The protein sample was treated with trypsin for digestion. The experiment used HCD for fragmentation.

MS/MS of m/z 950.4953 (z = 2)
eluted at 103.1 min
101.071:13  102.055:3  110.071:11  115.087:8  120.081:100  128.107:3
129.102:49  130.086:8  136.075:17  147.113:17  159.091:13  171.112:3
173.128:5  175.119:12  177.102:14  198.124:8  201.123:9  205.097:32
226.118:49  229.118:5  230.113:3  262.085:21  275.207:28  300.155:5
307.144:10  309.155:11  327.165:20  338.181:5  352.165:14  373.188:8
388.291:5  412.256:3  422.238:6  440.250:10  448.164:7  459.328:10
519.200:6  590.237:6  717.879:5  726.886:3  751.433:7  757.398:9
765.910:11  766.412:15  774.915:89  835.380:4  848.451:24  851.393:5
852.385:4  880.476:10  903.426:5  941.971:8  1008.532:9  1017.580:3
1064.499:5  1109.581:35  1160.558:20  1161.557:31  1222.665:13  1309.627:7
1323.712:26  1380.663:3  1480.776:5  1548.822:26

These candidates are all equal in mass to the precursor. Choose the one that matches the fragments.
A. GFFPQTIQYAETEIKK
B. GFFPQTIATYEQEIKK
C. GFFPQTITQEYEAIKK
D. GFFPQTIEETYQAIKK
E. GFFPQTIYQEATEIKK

Result: C, GFFPQTITQEYEAIKK.

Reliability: near certain, 99%
Peak identities:
- 120.081: imm(F)
- 774.915: y13²⁺
- 129.102: y1-H2O
- 226.118: internal-PQ
- 1109.581: y9
- 205.097: b2
- 275.207: y2
- 1548.822: y13
- 1323.712: y11
- 848.451: y14²⁺
- 327.165: internal-PQT
- 147.113: y1
- 136.075: imm(Y)
- 766.412: y13-H2O²⁺+i
- 177.102: a2
- 352.165: b3
- 1222.665: y10
- 101.071: imm(Q)
- 309.155: internal-PQT-H2O
- 765.910: y13-H2O²⁺
- 880.476: y7
- 440.250: internal-PQTI
- 459.328: y4
- 1008.532: y8
- 373.188: internal-FPQ
- 198.124: internal-PQ-CO
- 130.086: y1-NH3
- 751.433: y6
- 388.291: y3
- 717.879: y12-NH3²⁺
- 102.055: imm(E)
- 230.113: internal-QT